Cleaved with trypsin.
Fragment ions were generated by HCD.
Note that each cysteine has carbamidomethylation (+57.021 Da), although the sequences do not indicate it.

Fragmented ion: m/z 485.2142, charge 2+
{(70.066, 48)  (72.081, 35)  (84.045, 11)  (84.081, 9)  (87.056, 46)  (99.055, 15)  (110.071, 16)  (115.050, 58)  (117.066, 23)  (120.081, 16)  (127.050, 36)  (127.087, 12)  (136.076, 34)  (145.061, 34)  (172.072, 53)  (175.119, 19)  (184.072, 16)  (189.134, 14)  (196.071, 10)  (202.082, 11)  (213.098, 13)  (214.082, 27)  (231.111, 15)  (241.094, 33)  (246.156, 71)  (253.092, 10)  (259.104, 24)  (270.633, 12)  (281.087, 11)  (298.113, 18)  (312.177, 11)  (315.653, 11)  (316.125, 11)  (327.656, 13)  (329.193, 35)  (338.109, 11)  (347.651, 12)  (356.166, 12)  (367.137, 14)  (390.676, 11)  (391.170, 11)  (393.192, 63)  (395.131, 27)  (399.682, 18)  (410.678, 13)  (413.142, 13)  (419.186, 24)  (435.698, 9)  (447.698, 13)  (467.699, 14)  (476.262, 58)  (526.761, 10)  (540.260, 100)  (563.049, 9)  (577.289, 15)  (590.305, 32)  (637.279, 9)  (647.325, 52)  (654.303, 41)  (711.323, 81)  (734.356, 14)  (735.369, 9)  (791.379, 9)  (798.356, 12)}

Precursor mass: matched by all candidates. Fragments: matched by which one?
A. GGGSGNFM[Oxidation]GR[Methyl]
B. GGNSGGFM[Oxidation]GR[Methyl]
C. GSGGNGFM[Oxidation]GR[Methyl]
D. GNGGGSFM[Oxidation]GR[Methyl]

A fits best. Matches (b and y ions) = 14 for A, 8 for B, 9 for C and 7 for D.

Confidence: confident, 99%
Matched peaks:
ion	m/z
a2	87.056
b2	115.050
int GS-28	117.066
immonium F	120.081
int GS-18	127.050
int GS	145.061
b3	172.072
int GGS-18	184.072
y1	189.134
int GGS	202.082
a4	231.111
b4-18	241.094
y2	246.156
b4	259.104
b5-18	298.113
b5	316.125
y5^2+	327.656
y3-64	329.193
y6-17^2+	347.651
y6^2+	356.166
y7-18^2+	390.676
y7-17^2+	391.170
y3	393.192
y7^2+	399.682
b6-17	413.142
y8-18^2+	419.186
y9-18^2+	447.698
y4-64	476.262
y4	540.260
y5-64	590.305
y5-17	637.279
y6-64	647.325
y5	654.303
y6	711.323
y7-64	734.356
y8-64	791.379
y7	798.356